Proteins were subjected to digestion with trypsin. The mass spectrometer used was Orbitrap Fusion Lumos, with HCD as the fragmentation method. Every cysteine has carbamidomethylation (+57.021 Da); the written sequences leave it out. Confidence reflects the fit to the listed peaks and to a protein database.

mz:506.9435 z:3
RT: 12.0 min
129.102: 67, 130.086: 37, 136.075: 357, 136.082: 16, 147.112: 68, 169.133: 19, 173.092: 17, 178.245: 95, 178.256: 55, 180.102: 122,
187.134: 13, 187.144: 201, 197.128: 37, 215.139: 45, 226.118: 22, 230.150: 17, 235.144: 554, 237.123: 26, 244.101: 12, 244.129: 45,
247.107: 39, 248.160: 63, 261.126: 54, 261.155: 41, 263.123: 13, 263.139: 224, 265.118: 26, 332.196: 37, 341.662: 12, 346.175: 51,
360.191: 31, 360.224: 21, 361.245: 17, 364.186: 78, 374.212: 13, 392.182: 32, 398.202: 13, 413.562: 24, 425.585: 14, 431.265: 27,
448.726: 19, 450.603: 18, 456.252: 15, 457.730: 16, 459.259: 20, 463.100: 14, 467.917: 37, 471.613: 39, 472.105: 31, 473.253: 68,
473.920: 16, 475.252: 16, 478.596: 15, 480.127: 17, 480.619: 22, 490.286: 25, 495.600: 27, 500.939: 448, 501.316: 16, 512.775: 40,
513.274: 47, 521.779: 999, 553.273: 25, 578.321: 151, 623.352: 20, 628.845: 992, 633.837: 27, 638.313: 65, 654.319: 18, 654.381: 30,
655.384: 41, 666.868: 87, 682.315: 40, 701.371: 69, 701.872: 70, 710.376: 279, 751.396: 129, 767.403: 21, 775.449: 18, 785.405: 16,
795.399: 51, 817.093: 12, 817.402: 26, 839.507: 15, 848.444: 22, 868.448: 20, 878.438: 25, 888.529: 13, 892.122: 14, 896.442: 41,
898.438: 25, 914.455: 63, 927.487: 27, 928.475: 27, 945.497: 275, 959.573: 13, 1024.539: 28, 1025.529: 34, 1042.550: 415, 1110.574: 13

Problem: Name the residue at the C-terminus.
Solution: Lysine, symbol K.

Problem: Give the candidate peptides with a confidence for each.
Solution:
1. VYTLPPSRDELTK [near certain, 99%]

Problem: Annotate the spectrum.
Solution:
- 129.102: y1-H2O
- 130.086: y1-NH3
- 136.075: imm(Y)
- 147.112: y1
- 187.144: internal-TL-CO
- 197.128: internal-TL-H2O
- 215.139: internal-TL
- 230.150: y2-H2O
- 235.144: a2
- 237.123: internal-YT-CO
- 247.107: internal-YT-H2O
- 248.160: y2
- 263.139: b2
- 265.118: internal-YT
- 346.175: b3-H2O
- 361.245: y3
- 364.186: b3
- 459.259: b4-H2O
- 473.253: y8 2+
- 473.920: y12 3+
- 475.252: internal-YTLP
- 490.286: y4
- 500.939: precursor-H2O 3+
- 512.775: y9-H2O 2+
- 513.274: y9-H2O 2+ M+1
- 521.779: y9 2+
- 553.273: internal-PPSRD
- 578.321: y10 2+
- 628.845: y11 2+
- 682.315: internal-PPSRDE
- 701.371: y12-H2O 2+
- 701.872: y12-H2O 2+ M+1
- 710.376: y12 2+
- 848.444: y7
- 927.487: y8-H2O
- 928.475: y8-NH3
- 945.497: y8
- 1024.539: y9-H2O
- 1025.529: y9-NH3
- 1042.550: y9